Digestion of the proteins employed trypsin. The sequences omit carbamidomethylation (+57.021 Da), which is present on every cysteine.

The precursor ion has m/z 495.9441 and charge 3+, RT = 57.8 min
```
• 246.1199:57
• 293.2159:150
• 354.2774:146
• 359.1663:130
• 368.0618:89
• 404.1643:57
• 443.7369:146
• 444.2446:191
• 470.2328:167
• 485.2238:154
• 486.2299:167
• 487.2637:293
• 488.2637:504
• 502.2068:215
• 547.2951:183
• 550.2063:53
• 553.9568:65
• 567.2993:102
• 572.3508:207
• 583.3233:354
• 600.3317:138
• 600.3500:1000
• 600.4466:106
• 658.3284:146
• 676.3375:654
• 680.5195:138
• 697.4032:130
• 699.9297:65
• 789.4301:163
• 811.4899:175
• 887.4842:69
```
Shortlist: {"KLNMLPIECIVR": "90%"}
Modifications: only the fixed ones; Error: -6.9 ppm; Explained intensity: 55%; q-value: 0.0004; Neutral mass: 1484.810 Da; Residues the ladder does not order: K1-M4, C9-R12
Fragment assignments: y7^2 at 443.7369, b4-17 at 470.2328, b4 at 487.2637, y4 at 547.2951, a5 at 572.3508, b5-17 at 583.3233, b5 at 600.3500, y5-18 at 658.3284, y5 at 676.3375, b6 at 697.4032, y6 at 789.4301